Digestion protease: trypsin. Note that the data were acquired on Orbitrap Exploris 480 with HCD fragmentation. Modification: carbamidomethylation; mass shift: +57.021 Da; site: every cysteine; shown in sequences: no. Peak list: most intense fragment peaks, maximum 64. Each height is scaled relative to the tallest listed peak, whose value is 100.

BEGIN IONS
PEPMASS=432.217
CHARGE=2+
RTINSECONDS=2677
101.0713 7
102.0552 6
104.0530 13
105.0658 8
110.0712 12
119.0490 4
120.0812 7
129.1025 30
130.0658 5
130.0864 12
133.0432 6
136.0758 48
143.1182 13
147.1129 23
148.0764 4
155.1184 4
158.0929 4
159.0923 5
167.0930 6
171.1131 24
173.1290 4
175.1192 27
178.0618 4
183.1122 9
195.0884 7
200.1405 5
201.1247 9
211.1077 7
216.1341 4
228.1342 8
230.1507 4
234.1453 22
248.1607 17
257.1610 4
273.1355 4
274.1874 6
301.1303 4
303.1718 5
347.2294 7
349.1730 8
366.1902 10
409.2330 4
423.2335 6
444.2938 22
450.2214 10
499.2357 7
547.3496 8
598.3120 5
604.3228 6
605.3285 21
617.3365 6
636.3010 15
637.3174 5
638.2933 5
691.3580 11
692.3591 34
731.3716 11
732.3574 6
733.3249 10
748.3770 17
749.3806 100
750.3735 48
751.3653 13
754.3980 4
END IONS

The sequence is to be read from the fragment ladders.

Precursor m/z 432.217, charge 2+, neutral mass 862.419 Da.

y fragments, read from the C-terminus, starting with one water and one proton (19.018):
y1 147.1129: +128.0951 = K
y2 234.1453: +87.0324 = S
y3 349.1730: +115.0277 = D
y4 450.2214: +101.0484 = T
y5 636.3010: +186.0796 = W
Final y -> MH+: 227.13 = perhaps A + R, or L/I + N, or Q + V (order unknown)

Reading, N- to C-terminus: [227.13 Da]WTDSK (unresolved stretches are given as masses).

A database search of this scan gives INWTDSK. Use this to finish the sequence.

227.13 Da is IN, whose residues add up to 227.127.
Its calculated mass is 862.418 Da, and the precursor gives 862.419.

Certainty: 0.98
Annotation:
147.1129,y1+
234.1453,y2+
349.1730,y3+
450.2214,y4+
636.3010,y5+
228.1342,b2+
129.1025,y1-H2O+
130.0864,y1-NH3+
216.1341,y2-H2O+
211.1077,b2-NH3+
200.1405,a2+
159.0923,immonium W
Likely co-fragmented peptide: LGSCGLVR (2+, m/z 431.23): b2+ 171.1131, y1+ 175.1192, y2+ 274.1874, y4+ 444.2938, y5+ 604.3228, y6+ 691.3580, y7+ 748.3770